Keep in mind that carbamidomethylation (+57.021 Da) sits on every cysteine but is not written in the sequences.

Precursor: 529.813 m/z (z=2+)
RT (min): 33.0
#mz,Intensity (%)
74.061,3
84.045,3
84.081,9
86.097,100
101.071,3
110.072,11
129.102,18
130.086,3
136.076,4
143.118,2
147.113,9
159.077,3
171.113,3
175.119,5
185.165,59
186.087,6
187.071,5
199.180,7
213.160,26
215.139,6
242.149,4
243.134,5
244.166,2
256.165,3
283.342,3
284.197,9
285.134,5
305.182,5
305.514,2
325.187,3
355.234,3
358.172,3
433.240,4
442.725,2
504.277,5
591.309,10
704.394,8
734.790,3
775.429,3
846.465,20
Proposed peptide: IVAALSAQASK [confident, 99%]
PTMs: none | Elemental formula: C46H83N13O15 | Calculated mass: 1057.6132 Da | Backbone bonds with an ion: 8 of 10 | Protein match: Ornithine aminotransferase (oat, A0A8C4DZL8) | Order taken from the database: I1-V2, A9-S10
Peak assignments: y1 = 147.113, y3 = 305.182, y4 = 433.240, y5 = 504.277, y6 = 591.309, y7 = 704.394, y8 = 775.429, y9 = 846.465, b2 = 213.160, b3 = 284.197, b4 = 355.234, y1-H2O = 129.102, y1-NH3 = 130.086, a2 = 185.165, internal VA-CO = 143.118, internal SA = 159.077, internal VA = 171.113, internal VAA = 242.149, internal AAL = 256.165, internal SAQA = 358.172, imm Q-NH3 = 84.045, imm K-NH3 = 84.081, imm L/I = 86.097, imm Q = 101.071

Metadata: Taxonomy: Dicentrarchus labrax. Experimental condition: material: liver; time: 85 days of feeding. The protease here was trypsin. MS/MS acquired on Q Exactive.